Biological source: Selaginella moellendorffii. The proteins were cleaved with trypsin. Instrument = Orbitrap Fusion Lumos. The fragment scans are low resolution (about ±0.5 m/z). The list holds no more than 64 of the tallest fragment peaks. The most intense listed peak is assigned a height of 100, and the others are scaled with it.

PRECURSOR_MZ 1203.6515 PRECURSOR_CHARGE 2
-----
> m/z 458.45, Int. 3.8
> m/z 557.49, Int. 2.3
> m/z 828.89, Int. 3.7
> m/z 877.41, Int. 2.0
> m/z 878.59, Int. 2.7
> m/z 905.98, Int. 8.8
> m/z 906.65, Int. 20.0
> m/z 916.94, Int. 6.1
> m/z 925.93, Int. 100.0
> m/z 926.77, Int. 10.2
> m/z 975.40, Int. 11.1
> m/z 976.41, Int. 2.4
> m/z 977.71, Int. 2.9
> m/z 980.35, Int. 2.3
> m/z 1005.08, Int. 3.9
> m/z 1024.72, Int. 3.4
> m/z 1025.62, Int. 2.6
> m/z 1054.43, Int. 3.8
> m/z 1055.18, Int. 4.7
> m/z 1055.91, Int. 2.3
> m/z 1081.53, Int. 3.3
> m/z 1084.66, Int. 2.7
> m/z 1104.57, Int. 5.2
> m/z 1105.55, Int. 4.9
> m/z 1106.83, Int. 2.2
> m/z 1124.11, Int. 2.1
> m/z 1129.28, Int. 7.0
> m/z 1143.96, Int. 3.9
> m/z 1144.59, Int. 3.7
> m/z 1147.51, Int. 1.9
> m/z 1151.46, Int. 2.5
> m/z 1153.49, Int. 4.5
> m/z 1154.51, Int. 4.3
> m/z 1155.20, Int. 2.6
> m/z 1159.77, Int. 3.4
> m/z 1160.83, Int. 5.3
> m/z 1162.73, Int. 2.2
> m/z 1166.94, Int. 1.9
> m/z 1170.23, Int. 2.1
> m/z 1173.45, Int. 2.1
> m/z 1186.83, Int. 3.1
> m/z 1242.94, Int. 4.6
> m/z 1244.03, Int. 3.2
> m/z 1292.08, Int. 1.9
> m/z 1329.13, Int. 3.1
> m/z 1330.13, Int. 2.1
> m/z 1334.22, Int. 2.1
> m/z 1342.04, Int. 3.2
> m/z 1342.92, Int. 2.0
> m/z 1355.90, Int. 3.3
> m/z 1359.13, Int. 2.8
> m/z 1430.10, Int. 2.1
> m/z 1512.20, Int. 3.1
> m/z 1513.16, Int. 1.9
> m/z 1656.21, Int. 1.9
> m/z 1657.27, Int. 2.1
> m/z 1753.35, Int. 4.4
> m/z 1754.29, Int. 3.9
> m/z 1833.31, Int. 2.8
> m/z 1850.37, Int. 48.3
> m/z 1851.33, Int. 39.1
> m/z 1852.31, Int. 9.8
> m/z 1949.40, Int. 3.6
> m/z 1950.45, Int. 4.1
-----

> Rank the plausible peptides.
NMLVVPPGSGIVHQVNLEYLAR
How sure: 99%
Next best: none

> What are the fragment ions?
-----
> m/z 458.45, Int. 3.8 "b4+"
> m/z 557.49, Int. 2.3 "b5+"
> m/z 828.89, Int. 3.7 "y15++"
> m/z 877.41, Int. 2.0 "?"
> m/z 878.59, Int. 2.7 "?"
> m/z 905.98, Int. 8.8 "?"
> m/z 906.65, Int. 20.0 "?"
> m/z 916.94, Int. 6.1 "?"
> m/z 925.93, Int. 100.0 "y17++"
> m/z 926.77, Int. 10.2 "?"
> m/z 975.40, Int. 11.1 "y18++"
> m/z 976.41, Int. 2.4 "?"
> m/z 977.71, Int. 2.9 "y8+"
> m/z 980.35, Int. 2.3 "?"
> m/z 1005.08, Int. 3.9 "?"
> m/z 1024.72, Int. 3.4 "?"
> m/z 1025.62, Int. 2.6 "?"
> m/z 1054.43, Int. 3.8 "?"
> m/z 1055.18, Int. 4.7 "?"
> m/z 1055.91, Int. 2.3 "?"
> m/z 1081.53, Int. 3.3 "?"
> m/z 1084.66, Int. 2.7 "?"
> m/z 1104.57, Int. 5.2 "?"
> m/z 1105.55, Int. 4.9 "?"
> m/z 1106.83, Int. 2.2 "?"
> m/z 1124.11, Int. 2.1 "?"
> m/z 1129.28, Int. 7.0 "?"
> m/z 1143.96, Int. 3.9 "?"
> m/z 1144.59, Int. 3.7 "?"
> m/z 1147.51, Int. 1.9 "?"
> m/z 1151.46, Int. 2.5 "?"
> m/z 1153.49, Int. 4.5 "?"
> m/z 1154.51, Int. 4.3 "?"
> m/z 1155.20, Int. 2.6 "?"
> m/z 1159.77, Int. 3.4 "?"
> m/z 1160.83, Int. 5.3 "?"
> m/z 1162.73, Int. 2.2 "?"
> m/z 1166.94, Int. 1.9 "?"
> m/z 1170.23, Int. 2.1 "?"
> m/z 1173.45, Int. 2.1 "?"
> m/z 1186.83, Int. 3.1 "?"
> m/z 1242.94, Int. 4.6 "y10+"
> m/z 1244.03, Int. 3.2 "y10+ 13C"
> m/z 1292.08, Int. 1.9 "?"
> m/z 1329.13, Int. 3.1 "?"
> m/z 1330.13, Int. 2.1 "?"
> m/z 1334.22, Int. 2.1 "?"
> m/z 1342.04, Int. 3.2 "y11+"
> m/z 1342.92, Int. 2.0 "y11+ 13C"
> m/z 1355.90, Int. 3.3 "?"
> m/z 1359.13, Int. 2.8 "?"
> m/z 1430.10, Int. 2.1 "b14+"
> m/z 1512.20, Int. 3.1 "?"
> m/z 1513.16, Int. 1.9 "?"
> m/z 1656.21, Int. 1.9 "y15+"
> m/z 1657.27, Int. 2.1 "y15+ 13C"
> m/z 1753.35, Int. 4.4 "y16+"
> m/z 1754.29, Int. 3.9 "y16+ 13C"
> m/z 1833.31, Int. 2.8 "y17-NH3+"
> m/z 1850.37, Int. 48.3 "y17+"
> m/z 1851.33, Int. 39.1 "y17+ 13C"
> m/z 1852.31, Int. 9.8 "?"
> m/z 1949.40, Int. 3.6 "y18+"
> m/z 1950.45, Int. 4.1 "y18+ 13C"
-----

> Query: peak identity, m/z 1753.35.
For m/z 1753.35, the assignment is y16+: the last 16 residues (PGSGIVHQVNLEYLAR), charge 1+.

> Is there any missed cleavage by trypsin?
There are none.

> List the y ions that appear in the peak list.
y8, y10, y11, y15, y16, y17 and y18.

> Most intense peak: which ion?
The peak at m/z 925.93 is y17++: the last 17 residues (PPGSGIVHQVNLEYLAR), charge 2+.